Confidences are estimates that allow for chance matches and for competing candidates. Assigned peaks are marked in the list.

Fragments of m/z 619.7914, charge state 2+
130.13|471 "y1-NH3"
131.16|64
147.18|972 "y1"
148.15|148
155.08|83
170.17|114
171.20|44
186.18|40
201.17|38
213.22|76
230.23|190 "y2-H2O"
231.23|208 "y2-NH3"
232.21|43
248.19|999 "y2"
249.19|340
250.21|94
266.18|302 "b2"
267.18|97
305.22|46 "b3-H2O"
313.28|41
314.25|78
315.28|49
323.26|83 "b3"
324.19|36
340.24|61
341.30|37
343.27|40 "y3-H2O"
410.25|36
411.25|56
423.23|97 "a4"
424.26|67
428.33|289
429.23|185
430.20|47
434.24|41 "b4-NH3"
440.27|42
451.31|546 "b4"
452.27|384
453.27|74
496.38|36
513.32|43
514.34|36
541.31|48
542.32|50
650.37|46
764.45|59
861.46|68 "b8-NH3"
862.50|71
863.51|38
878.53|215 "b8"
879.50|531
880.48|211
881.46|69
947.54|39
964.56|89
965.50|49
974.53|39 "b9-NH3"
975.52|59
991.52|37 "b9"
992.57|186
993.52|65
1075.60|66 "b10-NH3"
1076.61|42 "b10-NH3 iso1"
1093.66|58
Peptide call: HQGQPTNDITQ, very high, 99%
Theoretical neutral mass: 1237.5687 Da; Precursor mass error: -0.4 ppm; Source protein: Hexamerin 110 (Hex110, A0A7M6UMR7); Residues: 1000-1010; Protein's organism: Apis mellifera; Stretches of unproven order: H1-Q2, P5-D8

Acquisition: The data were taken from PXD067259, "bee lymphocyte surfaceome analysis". The biological material was derived from Apis mellifera. Experimental condition: material: hemocytes; extract: cell-surface tryptic shaving peptides. Proteins were proteolysed with trypsin. Peptides were fragmented with HCD and the spectra were recorded on Orbitrap Exploris 240. MS2 resolution: low (0.5 m/z tolerance).